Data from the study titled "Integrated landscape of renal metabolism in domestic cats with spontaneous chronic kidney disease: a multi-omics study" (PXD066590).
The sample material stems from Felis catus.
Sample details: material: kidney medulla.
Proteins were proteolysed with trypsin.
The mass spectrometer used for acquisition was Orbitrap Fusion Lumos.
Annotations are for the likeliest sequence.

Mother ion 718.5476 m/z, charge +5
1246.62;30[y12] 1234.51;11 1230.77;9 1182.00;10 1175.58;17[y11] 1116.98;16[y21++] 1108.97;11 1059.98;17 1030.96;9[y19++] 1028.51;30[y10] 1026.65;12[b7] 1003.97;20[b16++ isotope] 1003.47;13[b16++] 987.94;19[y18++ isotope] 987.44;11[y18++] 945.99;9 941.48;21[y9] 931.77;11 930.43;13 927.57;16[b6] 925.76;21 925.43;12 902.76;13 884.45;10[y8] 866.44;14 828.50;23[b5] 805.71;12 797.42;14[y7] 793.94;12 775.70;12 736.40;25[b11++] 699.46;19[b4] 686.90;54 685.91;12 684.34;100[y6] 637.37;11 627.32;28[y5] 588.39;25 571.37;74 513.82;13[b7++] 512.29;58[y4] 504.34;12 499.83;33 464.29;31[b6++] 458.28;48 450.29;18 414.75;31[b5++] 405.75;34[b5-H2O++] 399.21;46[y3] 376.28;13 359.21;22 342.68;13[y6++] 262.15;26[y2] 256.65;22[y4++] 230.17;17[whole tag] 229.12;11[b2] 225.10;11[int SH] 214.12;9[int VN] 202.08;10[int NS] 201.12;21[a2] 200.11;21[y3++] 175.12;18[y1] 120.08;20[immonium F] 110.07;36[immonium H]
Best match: EVIK(+229.16)EVVNSEDGSDC(+57.02)DLSHAFSGSLGDLHSR (prob. 99%)
Modifications: a TMT 6/10/11-plex tag on K4 and carbamidomethylation on C15
Elemental formula: C147[13C]4H239N42[15N]O56S
Precursor error: +0.4 ppm
Measured neutral mass: 3587.702 Da
Order not shown by the fragments: E1-V2, I3-K4, N8-E10, D14-D16, L17-H19